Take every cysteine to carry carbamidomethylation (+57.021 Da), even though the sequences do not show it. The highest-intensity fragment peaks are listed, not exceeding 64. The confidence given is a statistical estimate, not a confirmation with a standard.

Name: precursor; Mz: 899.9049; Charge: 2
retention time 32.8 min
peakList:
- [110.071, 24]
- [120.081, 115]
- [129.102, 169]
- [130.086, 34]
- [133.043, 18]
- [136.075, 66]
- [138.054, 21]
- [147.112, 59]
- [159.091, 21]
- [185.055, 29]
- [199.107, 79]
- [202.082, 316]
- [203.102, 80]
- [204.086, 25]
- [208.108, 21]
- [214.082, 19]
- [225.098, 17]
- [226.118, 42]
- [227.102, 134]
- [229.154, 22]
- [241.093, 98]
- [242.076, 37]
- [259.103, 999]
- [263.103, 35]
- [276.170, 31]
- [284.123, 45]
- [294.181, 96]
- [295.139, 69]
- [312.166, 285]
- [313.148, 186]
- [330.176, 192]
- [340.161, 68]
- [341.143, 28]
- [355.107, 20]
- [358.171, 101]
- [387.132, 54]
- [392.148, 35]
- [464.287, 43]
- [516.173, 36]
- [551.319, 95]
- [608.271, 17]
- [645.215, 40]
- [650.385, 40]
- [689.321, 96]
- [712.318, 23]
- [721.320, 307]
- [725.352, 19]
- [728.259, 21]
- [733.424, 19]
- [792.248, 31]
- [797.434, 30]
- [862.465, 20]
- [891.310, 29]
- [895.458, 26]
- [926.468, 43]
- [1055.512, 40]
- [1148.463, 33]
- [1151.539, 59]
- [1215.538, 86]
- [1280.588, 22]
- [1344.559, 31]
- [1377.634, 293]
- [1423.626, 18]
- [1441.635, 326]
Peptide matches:
1. SNGVPECEEM(+15.99)VSGLFK [99%]
Elemental formula: C75H119N19O28S2
Mass error: +2.2 ppm
Intensity explained: 78%
Bond coverage: 11 of 15
Species: Homo sapiens
Neutral mass: 1797.795 Da
Order not fixed by the main ion series: S1-N2, P5-E6, E9-M10, G13-L14
What each peak is: y1 at 147.112 | y2 at 294.181 | y4 at 464.287 | y5 at 551.319 | y6 at 650.385 | y8 at 926.468 | y9 at 1055.512 | y10 at 1215.538 | y10++ at 608.271 | y12 at 1441.635 | y12++ at 721.320 | b2 at 202.082 | b3 at 259.103 | b4 at 358.171 | y1-H2O at 129.102 | y1-NH3 at 130.086 | y2-H2O at 276.170 | y7-CH4SO at 733.424 | y8-CH4SO at 862.465 | y10-CH4SO at 1151.539 | y11-CH4SO at 1280.588 | y12-CH4SO at 1377.634 | y12-H2O at 1423.626 | y12-CH4SO++ at 689.321 | y12-H2O++ at 712.318 | b2-NH3 at 185.055 | b3-H2O at 241.093 | b3-NH3 at 242.076 | b4-H2O at 340.161 | b4-NH3 at 341.143 | a4 at 330.176 | int(PE-CO) at 199.107 | int(PE) at 227.102 | int(PEC) at 387.132 | int(PECE) at 516.173 | int(PECEE) at 645.215 | int(PECEEM(+15.99)) at 792.248 | imm F at 120.081 | imm C(cam) at 133.043

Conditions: The sample is from Homo sapiens. Sample details: material: urine; clinical group: healthy; extract: protein fraction (ultrafiltration retentate, digested); fraction: fraction 3-5; method: LC-MS/MS, Q Exactive. Fragmentation | HCD.